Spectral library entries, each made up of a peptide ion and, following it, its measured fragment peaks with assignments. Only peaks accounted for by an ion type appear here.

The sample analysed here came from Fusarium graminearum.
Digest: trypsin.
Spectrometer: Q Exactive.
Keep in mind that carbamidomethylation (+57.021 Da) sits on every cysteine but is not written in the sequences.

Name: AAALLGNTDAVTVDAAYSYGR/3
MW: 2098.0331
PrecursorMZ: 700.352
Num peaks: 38
157.13 51 int(AL-CO)
158.09 51 y1-NH3
173.13 252 int(VT-CO)
175.12 119 y1
185.13 70 int(AL)
201.12 212 int(VT)
214.12 495 b3
215.10 63 int(VD)
232.14 68 y2
256.17 73 int(AAL)
258.11 53 int(DAA)
286.14 69 int(DAV)
299.21 178 a4
316.15 244 int(TVD)
327.20 329 b4
369.25 60 int(AALL)
378.18 82 y3-NH3
395.20 160 y3
412.29 88 a5
440.29 161 b5
465.21 59 y4-NH3
482.24 419 y4
497.31 49 b6
628.27 49 y5-NH3
645.30 767 y5
716.34 625 y6
787.38 660 y7
810.41 53 b9-NH3
827.44 95 b9
880.46 47 b10-H2O
898.47 138 b10
902.40 999 y8
980.51 60 b11-NH3
997.53 87 b11
1001.47 273 y9
1080.57 60 b12-H2O
1102.52 413 y10
1201.59 87 y11
Certainty: 0.99

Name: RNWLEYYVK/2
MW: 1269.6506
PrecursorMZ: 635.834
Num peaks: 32
102.06 27 Imm-E
129.10 281 y1-H2O
130.09 304 y1-NH3
136.08 999 Imm-Y
147.11 448 y1
159.09 19 Imm-W
228.17 31 y2-H2O
246.18 205 y2
254.12 11 b2-NH3
271.15 12 b2
285.66 13 b4++
299.14 28 int(YY-CO)
327.13 31 int(YY)
350.18 24 b5++
409.25 56 y3
429.24 14 a3
431.72 11 b6++
457.23 20 b3
570.32 64 b4
572.31 41 y4
627.32 37 p-NH3++
671.36 48 a5
682.33 41 b5-NH3
699.36 502 b5
834.43 85 a6
845.40 35 b6-NH3
862.42 498 b6
997.49 266 a7
1008.47 28 b7-NH3
1025.49 431 b7
1096.56 214 a8
1124.56 118 b8
Certainty: 0.99